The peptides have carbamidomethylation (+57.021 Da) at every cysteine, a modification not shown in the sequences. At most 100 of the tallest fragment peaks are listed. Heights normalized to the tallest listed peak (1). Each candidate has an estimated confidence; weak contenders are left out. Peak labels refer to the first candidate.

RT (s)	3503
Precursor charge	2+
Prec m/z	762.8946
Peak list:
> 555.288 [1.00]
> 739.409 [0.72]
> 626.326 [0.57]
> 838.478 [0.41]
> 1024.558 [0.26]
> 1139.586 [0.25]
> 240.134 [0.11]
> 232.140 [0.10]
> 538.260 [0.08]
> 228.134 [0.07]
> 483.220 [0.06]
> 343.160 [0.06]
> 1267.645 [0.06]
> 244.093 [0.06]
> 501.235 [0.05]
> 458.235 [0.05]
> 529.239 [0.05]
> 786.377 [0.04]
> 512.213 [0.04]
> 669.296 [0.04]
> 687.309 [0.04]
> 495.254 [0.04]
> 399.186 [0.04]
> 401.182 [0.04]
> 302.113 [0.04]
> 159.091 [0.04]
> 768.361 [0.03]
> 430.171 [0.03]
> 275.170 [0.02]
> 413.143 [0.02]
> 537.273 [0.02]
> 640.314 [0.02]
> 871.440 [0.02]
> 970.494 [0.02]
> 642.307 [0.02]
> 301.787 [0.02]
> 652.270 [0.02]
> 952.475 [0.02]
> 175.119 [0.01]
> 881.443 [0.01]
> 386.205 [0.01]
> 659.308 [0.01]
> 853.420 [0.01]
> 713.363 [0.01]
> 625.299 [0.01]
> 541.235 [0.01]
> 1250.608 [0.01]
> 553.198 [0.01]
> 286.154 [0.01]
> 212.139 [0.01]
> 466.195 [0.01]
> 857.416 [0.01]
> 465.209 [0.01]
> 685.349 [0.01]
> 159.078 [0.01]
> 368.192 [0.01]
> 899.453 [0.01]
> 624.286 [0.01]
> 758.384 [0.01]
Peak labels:
* 175.119 = y1
* 232.140 = y2
* 458.235 = y4
* 555.288 = y5
* 626.326 = y6
* 739.409 = y7
* 838.478 = y8
* 1024.558 = y9
* 1139.586 = y10
* 1267.645 = y11
* 159.078 = b2
* 386.205 = b4
* 501.235 = b5
* 687.309 = b6
* 786.377 = b7
* 899.453 = b8
* 970.494 = b9
* 537.273 = y5-H2O
* 538.260 = y5-NH3
* 1250.608 = y11-NH3
* 240.134 = b3-H2O
* 368.192 = b4-H2O
* 483.220 = b5-H2O
* 669.296 = b6-H2O
* 768.361 = b7-H2O
* 881.443 = b8-H2O
* 758.384 = a7
* 228.134 = internal VQ
* 244.093 = internal QD
* 286.154 = internal WV
* 302.113 = internal DW
* 343.160 = internal VQD
* 401.182 = internal DWV
* 430.171 = internal QDW
* 529.239 = internal VQDW
* 159.091 = immonium W
Peptide: GTVQDWVIAPPEGR - 0.99
Elemental formula: C68H105N19O21
Calculated mass: 1523.7732 Da
Precursor mass error: +0.9 ppm
Matched intensity: 91%
Taxon: Sordaria macrospora

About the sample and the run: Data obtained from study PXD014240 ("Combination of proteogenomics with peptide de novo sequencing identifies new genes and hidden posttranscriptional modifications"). The sample under study is from Sordaria macrospora. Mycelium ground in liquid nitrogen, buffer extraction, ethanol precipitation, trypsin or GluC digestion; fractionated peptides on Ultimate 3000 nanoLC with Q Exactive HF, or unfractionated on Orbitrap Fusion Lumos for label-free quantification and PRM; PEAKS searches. Experimental condition: strain: R19027 (wild type); genotype: wild type; genome: PRJNA391581; material: mycelium; time: 7 days; medium: BMM liquid medium; method: trypsin digestion, pH 8. For digestion, trypsin was used.